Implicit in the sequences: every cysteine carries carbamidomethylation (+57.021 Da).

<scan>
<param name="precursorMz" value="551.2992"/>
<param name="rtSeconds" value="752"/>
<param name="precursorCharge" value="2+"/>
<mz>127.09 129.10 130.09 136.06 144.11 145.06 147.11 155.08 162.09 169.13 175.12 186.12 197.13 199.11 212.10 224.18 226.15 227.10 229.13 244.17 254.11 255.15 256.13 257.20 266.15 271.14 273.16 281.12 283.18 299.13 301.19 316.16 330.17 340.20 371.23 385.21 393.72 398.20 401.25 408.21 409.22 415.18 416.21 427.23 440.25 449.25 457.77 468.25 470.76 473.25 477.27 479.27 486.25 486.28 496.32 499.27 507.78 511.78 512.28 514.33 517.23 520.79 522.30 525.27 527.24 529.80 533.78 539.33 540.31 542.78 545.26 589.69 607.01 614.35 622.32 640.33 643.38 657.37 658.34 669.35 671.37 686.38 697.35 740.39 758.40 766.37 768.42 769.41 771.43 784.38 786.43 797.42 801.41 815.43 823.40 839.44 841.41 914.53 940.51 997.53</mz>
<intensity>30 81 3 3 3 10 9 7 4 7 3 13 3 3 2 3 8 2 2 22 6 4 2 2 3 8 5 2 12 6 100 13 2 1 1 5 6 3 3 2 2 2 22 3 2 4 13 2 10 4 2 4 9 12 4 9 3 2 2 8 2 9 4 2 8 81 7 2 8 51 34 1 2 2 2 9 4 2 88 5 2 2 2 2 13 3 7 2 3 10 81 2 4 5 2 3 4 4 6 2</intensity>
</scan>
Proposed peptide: (carb)-SGKKLEDGPK
P(correct): 95%
Modifications: carbamylation on the N-terminus
Precursor mass error: +1.1 ppm
Order not fixed by the main ion series: none
Marked peaks:
y1 147.11
y2 244.17
y3 301.19
y4 416.21
y5 545.26
y6 658.34
y7 786.43
y7++ 393.72
y8 914.53
y8++ 457.77
y9++ 486.28
b3 316.16
b6 686.38
b7 801.41
y1-H2O 129.10
y1-NH3 130.09
y2-H2O 226.15
y3-H2O 283.18
y4-H2O 398.20
y5-H2O 527.24
y6-H2O 640.33
y7-H2O 768.42
y7-NH3 769.41
y7-NH3++ 385.21
y8-NH3++ 449.25
y9-H2O++ 477.27
b3-NH3 299.13
b4-NH3 427.23
b5-H2O 539.33
b5-NH3 540.31
b6-NH3 669.35
b7-NH3 784.38
b8-NH3 841.41
prec-NH3++ 542.78
internal GP-CO 127.09
internal GP 155.08
internal GK 186.12
internal KK 257.20
internal KLE 371.23
internal LEDG 415.18

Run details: The sample was prepared from Homo sapiens. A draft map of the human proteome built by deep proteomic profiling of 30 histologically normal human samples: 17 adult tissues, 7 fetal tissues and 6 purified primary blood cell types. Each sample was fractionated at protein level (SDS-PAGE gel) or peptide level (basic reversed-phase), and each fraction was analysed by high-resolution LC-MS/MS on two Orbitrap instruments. The sample: clinical group: histologically normal; time: fetal; material: ovary; extract: basic reversed-phase peptide fractionation; method: basic reversed-phase fractionation, LTQ Orbitrap Elite; fraction: 04. The digestion used trypsin. How were the ions fragmented? By HCD.